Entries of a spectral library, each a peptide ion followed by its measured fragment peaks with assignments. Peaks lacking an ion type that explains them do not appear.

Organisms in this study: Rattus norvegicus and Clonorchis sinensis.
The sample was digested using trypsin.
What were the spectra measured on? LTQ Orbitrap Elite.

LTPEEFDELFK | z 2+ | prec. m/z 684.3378
102.054;24% (imm E)|120.080;100% (imm F)|129.101;52% (y1-H2O+)|130.085;35% (y1-NH3+)|147.112;50% (y1+)
187.143;65% (a2+)|197.128;12% (b2-H2O+)|215.138;24% (b2+)|276.169;15% (y2-H2O+)|294.179;63% (y2+)
328.148;11% (internal TPE)|356.144;56% (internal PEE)|358.159;16% (internal DEL)|374.134;18% (internal EFD-H2O)|392.143;51% (internal EFD)
407.263;20% (y3+)|505.227;13% (internal FDEL)|521.185;17% (internal EEFD)|536.301;15% (y4+)|618.234;23% (internal PEEFD)
651.326;14% (y5+)|927.439;16% (y7+)|1056.480;16% (y8+)
How sure: near certain, 99%

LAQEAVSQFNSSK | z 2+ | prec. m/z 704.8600
101.071;64% (imm Q)|120.082;43% (imm F)|129.102;100% (y1-H2O+)|130.087;45% (y1-NH3+)|147.112;61% (y1+)
157.133;73% (a2+)|185.129;51% (b2+)|234.146;26% (y2+)|313.190;27% (b3+)|321.176;48% (y3+)
435.219;63% (y4+)|582.289;30% (y5+)|797.380;43% (y7+)|896.448;27% (y8+)
How sure: near certain, 99%

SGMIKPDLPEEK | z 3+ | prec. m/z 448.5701
101.106;3% (imm K)|102.055;7% (imm E)|104.053;20% (imm M)|117.066;11% (a2+)|129.102;100% (y1-H2O+)
130.086;18% (y1-NH3+)|145.061;10% (b2+)|147.113;25% (y1+)|251.627;5% (y4++)|258.144;13% (y2-H2O+)
276.099;5% (b3+)|276.155;12% (y2+)|326.168;7% (internal PDL)|356.145;10% (internal PEE)|387.185;5% (y3-H2O+)
405.196;7% (y3+)|502.250;27% (y4+)|615.340;7% (y5+)|827.411;11% (y7+)
How sure: near certain, 99%

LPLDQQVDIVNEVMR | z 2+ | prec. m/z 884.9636
175.118;45% (y1+)|183.148;100% (a2+)|201.122;18% (internal LD-CO)|211.143;77% (b2+)|229.117;18% (internal LD)
244.090;30% (internal DQ)|326.169;64% (internal PLD)|343.158;24% (internal QVD)|648.311;25% (y5+)|747.381;20% (y6+)
860.457;54% (y7+)|975.482;57% (y8+)|1074.543;42% (y9+)|1202.610;26% (y10+)|1313.634;18% (y11-NH3+)
1330.667;29% (y11+)|1445.689;34% (y12+)|1558.771;24% (y13+)
How sure: near certain, 99%